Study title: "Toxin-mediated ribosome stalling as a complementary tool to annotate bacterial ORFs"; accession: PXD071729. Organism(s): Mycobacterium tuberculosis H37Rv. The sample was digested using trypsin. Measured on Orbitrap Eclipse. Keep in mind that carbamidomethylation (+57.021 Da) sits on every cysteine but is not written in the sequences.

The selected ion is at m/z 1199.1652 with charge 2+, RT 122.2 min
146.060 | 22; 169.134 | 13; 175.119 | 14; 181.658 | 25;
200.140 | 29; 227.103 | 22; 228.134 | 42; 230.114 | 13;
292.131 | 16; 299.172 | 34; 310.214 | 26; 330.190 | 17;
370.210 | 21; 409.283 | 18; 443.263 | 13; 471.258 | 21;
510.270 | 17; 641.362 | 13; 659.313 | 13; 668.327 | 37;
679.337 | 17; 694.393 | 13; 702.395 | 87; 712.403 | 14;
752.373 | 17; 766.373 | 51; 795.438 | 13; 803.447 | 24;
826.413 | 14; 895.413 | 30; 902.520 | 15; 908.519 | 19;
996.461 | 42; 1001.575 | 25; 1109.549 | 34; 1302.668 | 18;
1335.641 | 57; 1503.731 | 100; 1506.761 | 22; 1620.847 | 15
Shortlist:
#1 NIAAPVLVIGFADDVVTPPYLGR (0.90)
Modified residues: none; Calculated mass: 2396.3104 Da; Source protein: Putative non-heme bromoperoxidase BpoC (bpoC, P9WNH1); Protein positions: 198-220; Order not fixed by the main ion series: N1-I2, P5-I9, G10-F11, A12-D14, P18-G22
Peak labels: [(175.119, "y_1"), (200.140, "a_2"), (228.134, "b_2"), (299.172, "b_3"), (310.214, "PVL internal"), (370.210, "b_4"), (409.283, "PVLV internal"), (471.258, "PPYL internal"), (702.395, "y_6"), (803.447, "y_7"), (902.520, "y_8"), (1001.575, "y_9"), (1302.668, "y_12"), (1506.761, "y_14")]